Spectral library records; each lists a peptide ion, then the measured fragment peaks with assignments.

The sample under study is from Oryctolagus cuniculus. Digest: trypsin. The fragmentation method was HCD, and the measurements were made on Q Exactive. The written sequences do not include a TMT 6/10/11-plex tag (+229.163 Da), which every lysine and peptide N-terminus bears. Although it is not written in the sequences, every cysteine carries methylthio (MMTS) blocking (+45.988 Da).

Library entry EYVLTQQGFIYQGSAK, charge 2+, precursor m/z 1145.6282
101.07/0.07 <imm Q>, 120.08/0.10 <imm F>, 136.08/0.09 <imm Y>, 173.15/0.06, 175.16/0.06, 186.15/0.07, 188.16/0.08, 230.11/0.06 <int(TQ)>
230.17/1.00 <cleaved tag>, 331.22/0.29 <a1>, 359.21/0.79 <b1>, 376.28/0.38 <y1>, 447.31/0.18 <y2>, 494.28/0.24 <a2>, 522.28/0.92 <b2>, 534.34/0.15 <y3>
591.37/0.49 <y4>, 593.35/0.29 <a3>, 621.34/0.96 <b3>, 702.40/0.12 <y5-NH3>, 706.43/0.06 <a4>, 719.42/0.21 <y5>, 734.43/0.50 <b4>, 817.47/0.07 <b5-H2O>
835.48/0.25 <b5>, 852.50/0.10, 882.49/0.34 <y6>, 945.52/0.07 <b6-H2O>, 963.54/0.12 <b6>, 980.56/0.06, 995.57/0.15 <y7>, 1091.59/0.11 <b7>
1148.61/0.14 <b8>, 1199.66/0.17 <y9>, 1267.69/0.06 <a9>, 1295.68/0.10 <b9>, 1310.69/0.06 <y10-NH3>, 1327.72/0.06 <y10>, 1556.82/0.06 <y12>, 1669.90/0.07 <y13>
How sure: very high, 99%

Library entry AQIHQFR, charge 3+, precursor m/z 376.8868
101.07/0.05 <imm Q>, 103.51/0.05, 110.07/1.00 <imm H>, 116.07/0.04, 120.08/0.10 <imm F>, 134.46/0.04, 136.08/0.04, 158.09/0.13 <y1-NH3>
166.52/0.04, 175.12/0.26 <y1>, 185.29/0.04, 230.17/0.21 <cleaved tag>, 248.18/0.07, 256.79/0.04, 273.21/0.09 <a1>, 276.64/0.08
294.16/0.07 <y4 2+>, 301.21/0.34 <b1>, 308.63/0.04, 318.23/0.10, 322.19/0.06 <y2>, 334.50/0.04, 401.27/0.06 <a2>, 429.27/0.47 <b2>
433.22/0.05 <y3-NH3>, 450.24/0.19 <y3>, 461.45/0.04, 514.36/0.07 <a3>, 542.35/0.09 <b3>, 547.55/0.05, 587.31/0.05 <y4>, 736.36/0.05
790.17/0.05, 1130.15/0.05
How sure: very high, 99%

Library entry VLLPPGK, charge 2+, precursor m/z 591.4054
173.15/0.03, 175.12/0.01, 175.16/0.04, 176.16/0.05, 186.15/0.03, 188.16/0.05, 195.11/0.02 <int(PP)>, 229.17/0.02
230.17/0.61 <cleaved tag>, 265.68/0.02, 270.14/0.02, 301.24/0.29 <a1>, 314.20/0.08 <y4 2+>, 328.23/0.02, 328.25/0.05, 329.24/0.62 <b1>
376.28/0.07 <y1>, 398.24/0.02, 398.33/0.02, 414.33/0.09 <a2>, 433.30/0.10 <y2>, 441.31/0.02, 441.34/0.02, 442.32/0.81 <b2>
453.25/0.02, 469.28/0.04, 470.28/0.09, 473.28/0.03, 527.41/0.06 <a3>, 530.35/0.39 <y3>, 540.33/0.02, 554.40/0.01
555.41/0.41 <b3>, 555.45/0.02, 626.40/0.05, 627.40/1.00 <y4>, 740.49/0.10 <y5>, 853.57/0.03 <y6>, 1024.67/0.03, 1027.68/0.02
How sure: very high, 99%

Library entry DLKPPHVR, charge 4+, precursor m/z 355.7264
110.07/0.22 <imm H>, 116.07/0.05, 142.10/0.02, 157.13/0.18, 158.09/0.06 <y1-NH3>, 166.06/0.07, 175.12/0.30 <y1>, 188.16/0.03
206.13/0.04 <y3 2+>, 207.12/0.05 <int(PH-CO)>, 209.14/0.12 <int(HV-CO)>, 228.51/0.02, 229.17/0.05, 230.17/1.00 <cleaved tag>, 235.12/0.23 <int(PH)>, 237.13/0.10 <int(HV)>
254.65/0.03 <y4 2+>, 257.16/0.02 <y2-NH3>, 273.21/0.09, 274.19/0.21 <y2>, 303.18/0.04 <y5 2+>, 313.24/0.04, 330.27/0.07, 345.20/0.68 <b1>
376.21/0.03, 386.28/0.03, 393.78/0.04, 394.22/0.06 <y3-NH3>, 394.28/0.63, 407.77/0.10, 408.27/0.80 <b3 2+>, 411.25/0.17 <y3>
430.28/0.09 <a2>, 458.28/0.08 <b2>, 475.31/0.07, 491.27/0.04 <y4-NH3>, 508.30/0.31 <y4>, 605.35/0.09 <y5>, 631.42/0.03, 818.35/0.02
How sure: very high, 99%